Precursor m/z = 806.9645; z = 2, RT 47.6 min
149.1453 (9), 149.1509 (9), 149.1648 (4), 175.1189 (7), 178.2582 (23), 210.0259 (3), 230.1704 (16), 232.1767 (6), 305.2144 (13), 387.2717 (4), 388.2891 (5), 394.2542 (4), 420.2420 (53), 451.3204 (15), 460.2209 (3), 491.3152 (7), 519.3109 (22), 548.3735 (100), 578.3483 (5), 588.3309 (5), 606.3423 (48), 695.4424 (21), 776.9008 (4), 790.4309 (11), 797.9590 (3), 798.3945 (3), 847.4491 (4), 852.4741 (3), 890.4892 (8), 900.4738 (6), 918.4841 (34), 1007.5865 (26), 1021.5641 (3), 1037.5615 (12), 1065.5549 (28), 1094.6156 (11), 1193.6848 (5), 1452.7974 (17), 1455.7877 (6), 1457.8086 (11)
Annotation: 451.32 -> y1 +K[TMTpro]; 548.37 -> y2 +P; 695.44 -> y3 +F; 1007.59 -> y6 +PSQ; 1094.62 -> y7 +S; 1193.68 -> y8 +V; 420.24 -> b1 +[TMTpro]-D; 519.31 -> b2 +V; 606.34 -> b3 +S; 790.43 -> b5 +PS; 918.48 -> b6 +Q; 1065.55 -> b7 +F; 588.33 -> b3-H2O; 900.47 -> b6-H2O; 491.32 -> a2; 578.35 -> a3; 890.49 -> a6; 1037.56 -> a7; 797.96 -> precursor-H2O++; 460.22 -> int PSQF; 305.21 -> whole tag
Candidate sequences:
  [TMTpro]-DVSPSQFPK[TMTpro]	near certain, 99%
Mods: a TMTpro tag on the N-terminus and a TMTpro tag on K9
Monoisotopic mass: 1611.9118 Da
Precursor mass error: +1.7 ppm
Share of listed intensity explained: 76%
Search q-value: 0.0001
Protein: Nascent polypeptide-associated complex subunit alpha, muscle-specific form (Naca, P70670)
Location: 927-935
Organism: Mus musculus
Measured neutral mass: 1611.914 Da
Order not shown by the fragments: P4-S5

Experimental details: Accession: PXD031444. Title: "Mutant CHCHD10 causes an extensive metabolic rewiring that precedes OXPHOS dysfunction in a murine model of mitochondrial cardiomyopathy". The sample derives from Mus musculus. Experimental condition: material: heart. Enzymatic digestion was performed using trypsin. Instrument: Orbitrap Fusion Lumos (fragmentation by HCD).